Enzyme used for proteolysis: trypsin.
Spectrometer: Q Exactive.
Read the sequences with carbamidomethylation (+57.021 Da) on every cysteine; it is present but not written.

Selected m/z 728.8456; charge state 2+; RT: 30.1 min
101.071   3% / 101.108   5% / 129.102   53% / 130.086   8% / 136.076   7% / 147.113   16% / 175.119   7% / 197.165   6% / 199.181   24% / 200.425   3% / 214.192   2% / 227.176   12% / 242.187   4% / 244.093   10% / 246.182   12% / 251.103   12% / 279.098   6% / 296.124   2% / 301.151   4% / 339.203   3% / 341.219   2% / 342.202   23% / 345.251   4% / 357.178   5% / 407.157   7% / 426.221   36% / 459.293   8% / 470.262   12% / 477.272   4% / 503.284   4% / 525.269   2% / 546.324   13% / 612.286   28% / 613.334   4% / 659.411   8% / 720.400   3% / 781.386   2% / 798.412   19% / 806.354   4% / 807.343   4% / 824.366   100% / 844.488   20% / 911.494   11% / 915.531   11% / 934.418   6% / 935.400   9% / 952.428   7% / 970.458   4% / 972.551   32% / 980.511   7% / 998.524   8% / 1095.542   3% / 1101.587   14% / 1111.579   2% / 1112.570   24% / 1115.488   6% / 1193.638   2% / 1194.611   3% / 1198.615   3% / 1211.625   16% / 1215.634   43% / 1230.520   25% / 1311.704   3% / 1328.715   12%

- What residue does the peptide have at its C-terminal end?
  That is arginine (R).

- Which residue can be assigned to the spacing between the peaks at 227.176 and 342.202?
  The spacing of 115.026 matches aspartate (D), whose residue mass is 115.027.

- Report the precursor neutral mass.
  1455.677 Da, which is the difference m/z − 1.00728 multiplied by 2.

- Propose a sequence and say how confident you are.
  LIDYQPDADHNR (prob. 99%)

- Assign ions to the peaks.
  - y1, 175.119
- y3, 426.221
- y5, 612.286
- y7, 824.366
- y8, 952.428
- y9, 1115.488
- y10, 1230.520
- b2, 227.176
- b3, 342.202
- y7-18, 806.354
- y7-17, 807.343
- y8-18, 934.418
- y8-17, 935.400
- a2, 199.181
- int(DYQ), 407.157
- imm(Q), 101.071
- imm(Y), 136.076
Likely interfering peptide: KINEGAGQISNVVK/2 at m/z 728.91, with y1 147.113, b2 242.187, y2 246.182, y3 345.251, y4 459.293, y5 546.324, b6 613.334, y6 659.411, b8 798.412, y8 844.488, b9 911.494, y9 915.531, y10 972.551, b10 998.524, y11 1101.587, b11 1112.570, y12 1215.634, y13 1328.715